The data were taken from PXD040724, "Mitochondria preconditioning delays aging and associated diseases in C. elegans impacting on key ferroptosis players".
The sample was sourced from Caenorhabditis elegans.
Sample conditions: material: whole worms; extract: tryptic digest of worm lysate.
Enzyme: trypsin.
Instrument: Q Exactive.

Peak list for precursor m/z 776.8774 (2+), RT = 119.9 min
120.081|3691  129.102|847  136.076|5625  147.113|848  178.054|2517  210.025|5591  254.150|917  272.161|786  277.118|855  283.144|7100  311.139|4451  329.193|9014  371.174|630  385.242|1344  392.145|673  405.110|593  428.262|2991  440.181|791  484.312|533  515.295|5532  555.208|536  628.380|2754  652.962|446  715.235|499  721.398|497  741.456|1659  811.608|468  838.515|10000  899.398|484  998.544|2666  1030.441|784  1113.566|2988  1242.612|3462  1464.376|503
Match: YFEDC(cam)PLLSVPGR
Reliability: confident, 99%
Modified residues: carbamidomethylation on C5; Chemical formula: C70H105N17O21S; Calculated mass: 1551.7392 Da; Share of listed intensity explained: 81%; From protein: Pre-mRNA-splicing factor ATP-dependent RNA helicase ddx-15 (ddx-15, Q20875); Taxon: Caenorhabditis elegans; Neutral mass: 1551.740 Da
What each peak is:
838.515 → y8
329.193 → y3
283.144 → a2
136.076 → immonium Y
515.295 → y5
311.139 → b2
120.081 → immonium F
1242.612 → y11
428.262 → y4
1113.566 → y10
628.380 → y6
998.544 → y9
741.456 → y7
254.150 → internal-VPG
277.118 → internal-FE
440.181 → b3
392.145 → internal-FED
371.174 → internal-C(cam)PL
405.110 → internal-EDC(cam)
555.208 → b4
715.235 → b5